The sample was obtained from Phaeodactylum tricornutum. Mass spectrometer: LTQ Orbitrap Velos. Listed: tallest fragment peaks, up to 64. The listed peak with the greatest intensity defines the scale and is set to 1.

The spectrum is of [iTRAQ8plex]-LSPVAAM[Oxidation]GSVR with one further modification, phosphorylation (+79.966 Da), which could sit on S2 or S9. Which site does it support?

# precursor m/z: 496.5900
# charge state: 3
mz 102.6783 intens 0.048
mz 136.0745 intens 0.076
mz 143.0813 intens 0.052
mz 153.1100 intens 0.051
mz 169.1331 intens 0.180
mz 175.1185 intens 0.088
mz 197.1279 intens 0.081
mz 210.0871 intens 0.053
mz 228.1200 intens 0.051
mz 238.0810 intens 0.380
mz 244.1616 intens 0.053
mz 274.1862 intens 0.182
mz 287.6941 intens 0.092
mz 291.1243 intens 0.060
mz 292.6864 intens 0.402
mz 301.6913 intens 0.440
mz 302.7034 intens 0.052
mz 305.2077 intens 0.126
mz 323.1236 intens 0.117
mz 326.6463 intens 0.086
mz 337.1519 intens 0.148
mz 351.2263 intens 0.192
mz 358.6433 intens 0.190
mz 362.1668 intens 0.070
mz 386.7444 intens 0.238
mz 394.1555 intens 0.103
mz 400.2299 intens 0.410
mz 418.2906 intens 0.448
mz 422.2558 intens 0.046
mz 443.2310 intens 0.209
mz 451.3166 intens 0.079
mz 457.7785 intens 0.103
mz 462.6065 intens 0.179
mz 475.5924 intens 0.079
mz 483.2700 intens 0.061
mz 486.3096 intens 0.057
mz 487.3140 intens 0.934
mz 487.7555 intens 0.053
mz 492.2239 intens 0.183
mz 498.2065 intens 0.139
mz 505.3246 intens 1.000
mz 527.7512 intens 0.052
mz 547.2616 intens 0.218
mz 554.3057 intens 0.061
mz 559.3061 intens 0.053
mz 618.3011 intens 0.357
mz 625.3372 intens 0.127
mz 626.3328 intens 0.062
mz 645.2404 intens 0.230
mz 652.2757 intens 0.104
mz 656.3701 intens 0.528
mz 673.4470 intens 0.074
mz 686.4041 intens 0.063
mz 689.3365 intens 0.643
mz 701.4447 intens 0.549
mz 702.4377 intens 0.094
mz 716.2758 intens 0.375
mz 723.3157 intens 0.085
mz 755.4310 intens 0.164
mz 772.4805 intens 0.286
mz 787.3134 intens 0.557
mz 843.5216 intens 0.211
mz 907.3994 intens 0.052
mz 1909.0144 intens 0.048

The answer is S9, corresponding to [iTRAQ8plex]-LSPVAAM[Oxidation]GS[Phospho]VR. Compatible with b2 at 505.3246, b4 at 701.4447 and y7 at 787.3134: S9. Not compatible: S2.

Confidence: 99%
Identified fragments:
y1	175.1185
y2	274.1862
y4	498.2065
y5	645.2404
y5 2+	323.1236
y6	716.2758
y6 2+	358.6433
y7	787.3134
y7 2+	394.1555
y9 2+	492.2239
b1	418.2906
b2	505.3246
b4	701.4447
b5	772.4805
b6	843.5216
y4-H3PO4	400.2299
y5-H3PO4	547.2616
y5-CH4SO 2+	291.1243
y6-H3PO4	618.3011
y6-CH4SO	652.2757
y6-CH4SO 2+	326.6463
y7-H3PO4	689.3365
y7-CH4SO	723.3157
y7-CH4SO 2+	362.1668
y9-H3PO4 2+	443.2310
b2-H2O	487.3140
a4	673.4470
int(AA)	143.0813
int(PV-CO)	169.1331
int(PV)	197.1279
whole tag	305.2077
b4 iso1	702.4377